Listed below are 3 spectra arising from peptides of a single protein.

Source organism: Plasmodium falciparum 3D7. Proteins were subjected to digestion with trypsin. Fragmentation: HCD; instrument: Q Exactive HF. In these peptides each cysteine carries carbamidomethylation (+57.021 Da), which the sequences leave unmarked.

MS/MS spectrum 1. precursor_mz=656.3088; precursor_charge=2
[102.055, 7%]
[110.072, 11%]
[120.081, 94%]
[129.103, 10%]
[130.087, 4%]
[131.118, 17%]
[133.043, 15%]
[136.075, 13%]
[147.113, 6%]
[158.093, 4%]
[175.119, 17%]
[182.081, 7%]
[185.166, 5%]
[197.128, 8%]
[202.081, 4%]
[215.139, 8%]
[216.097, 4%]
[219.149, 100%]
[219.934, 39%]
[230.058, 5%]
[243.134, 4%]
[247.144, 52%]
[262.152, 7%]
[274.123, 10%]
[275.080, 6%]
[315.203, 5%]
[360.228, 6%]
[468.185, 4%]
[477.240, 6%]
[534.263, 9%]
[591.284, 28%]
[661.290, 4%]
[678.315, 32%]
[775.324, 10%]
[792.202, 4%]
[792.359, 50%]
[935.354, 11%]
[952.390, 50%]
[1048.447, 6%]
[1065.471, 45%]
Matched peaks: a2 (219.149); Imm-F (120.081); b2 (247.144); y9 (952.390); y8 (792.359); y10 (1065.471); y7 (678.315); y6 (591.284); y1 (175.119); Imm-C(cam) (133.043); internal LC (274.123); y5 (534.263); y2 (262.152); internal CN (275.080); b3 (360.228); y10-NH3 (1048.447); y4 (477.240); y1-NH3 (158.093); internal NS (202.081); y9-NH3++ (468.185); internal SQ (216.097); y7-NH3 (661.290)
Suggested sequence: FVLCNSGGSQSR (high)

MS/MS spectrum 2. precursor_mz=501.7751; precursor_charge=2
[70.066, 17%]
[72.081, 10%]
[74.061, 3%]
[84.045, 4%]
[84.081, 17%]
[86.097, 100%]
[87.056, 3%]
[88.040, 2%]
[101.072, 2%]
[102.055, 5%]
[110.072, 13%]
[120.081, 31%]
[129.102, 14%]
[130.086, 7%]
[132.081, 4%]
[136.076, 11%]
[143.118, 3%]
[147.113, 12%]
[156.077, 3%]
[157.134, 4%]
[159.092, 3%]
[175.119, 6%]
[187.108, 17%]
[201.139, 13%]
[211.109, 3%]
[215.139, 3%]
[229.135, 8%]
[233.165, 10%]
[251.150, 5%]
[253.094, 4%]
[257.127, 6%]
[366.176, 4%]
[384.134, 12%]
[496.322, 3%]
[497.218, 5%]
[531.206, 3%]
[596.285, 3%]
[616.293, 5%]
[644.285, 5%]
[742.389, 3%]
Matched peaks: Imm-L/I (86.097); Imm-F (120.081); Imm-K-NH3 (84.081); y1-H2O (129.102); Imm-H (110.072); internal MDH (384.134); y1 (147.113); Imm-V (72.081); a2 (233.165); y1-NH3 (130.086); internal MDHL (497.218); b5 (644.285); a5 (616.293); internal HL (251.150); internal DH (253.094); internal DHL (366.176); y4 (496.322); y6 (742.389); Imm-D (88.040)
Suggested sequence: IFMDHLVK (high)

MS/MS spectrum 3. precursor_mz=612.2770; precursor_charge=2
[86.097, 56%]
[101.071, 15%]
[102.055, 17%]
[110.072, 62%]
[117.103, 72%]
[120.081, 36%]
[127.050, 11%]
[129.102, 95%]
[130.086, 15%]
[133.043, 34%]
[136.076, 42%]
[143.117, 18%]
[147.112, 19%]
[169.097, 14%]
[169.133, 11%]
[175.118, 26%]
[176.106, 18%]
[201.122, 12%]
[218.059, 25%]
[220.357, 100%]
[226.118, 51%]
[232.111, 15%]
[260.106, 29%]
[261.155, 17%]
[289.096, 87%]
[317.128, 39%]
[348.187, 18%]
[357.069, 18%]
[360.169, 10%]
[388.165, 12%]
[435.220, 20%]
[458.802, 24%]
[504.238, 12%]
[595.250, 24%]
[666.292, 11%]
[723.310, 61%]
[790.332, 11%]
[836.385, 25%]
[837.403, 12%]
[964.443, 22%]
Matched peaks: y1-H2O (129.102); internal CGA (289.096); y7 (723.310); Imm-L/I (86.097); b3 (317.128); Imm-C(cam) (133.043); b2 (260.106); y8 (836.385); y5 (595.250); y10 (964.443); y4 (435.220); y1 (147.112); y3 (348.187); y2 (261.155); a2 (232.111); y1-NH3 (130.086); b4 (388.165); y6 (666.292); a4 (360.169)
Suggested sequence: VCGAIGACSSNK (high)

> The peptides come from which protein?
Protein transport protein SEC23 (pfsec23, Q8IB60).

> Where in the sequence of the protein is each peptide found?
VCGAIGACSSNK (409-420), FVLCNSGGSQSR (697-708), IFMDHLVK (747-754).

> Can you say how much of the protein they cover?
Sequence coverage: 32/759 residues, 4%.